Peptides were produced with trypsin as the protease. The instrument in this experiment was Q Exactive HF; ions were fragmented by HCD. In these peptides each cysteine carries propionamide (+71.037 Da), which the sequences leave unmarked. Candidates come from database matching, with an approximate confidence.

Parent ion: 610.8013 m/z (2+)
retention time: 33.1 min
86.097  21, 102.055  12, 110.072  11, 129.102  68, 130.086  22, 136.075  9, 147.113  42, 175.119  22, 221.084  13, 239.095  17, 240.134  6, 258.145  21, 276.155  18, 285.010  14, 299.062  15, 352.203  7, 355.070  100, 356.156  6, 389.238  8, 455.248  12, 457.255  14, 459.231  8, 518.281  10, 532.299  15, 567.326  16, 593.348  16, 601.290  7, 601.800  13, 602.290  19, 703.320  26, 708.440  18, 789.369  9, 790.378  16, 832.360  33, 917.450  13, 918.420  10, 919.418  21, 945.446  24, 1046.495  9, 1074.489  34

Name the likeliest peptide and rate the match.
RKGDMDELEK
Probability: 99%
Next best: none in contention

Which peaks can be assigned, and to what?
86.097 immonium L/I, 102.055 immonium E, 129.102 y1-H2O, 130.086 y1-NH3, 147.113 y1, 258.145 y2-H2O, 276.155 y2, 389.238 y3, 457.255 b4, 518.281 y4, 601.800 precursor-H2O²⁺, 602.290 precursor-NH3²⁺, 703.320 b6, 832.360 b7, 917.450 a8, 945.446 b8, 1046.495 a9, 1074.489 b9

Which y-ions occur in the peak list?
y1, y2, y3 and y4.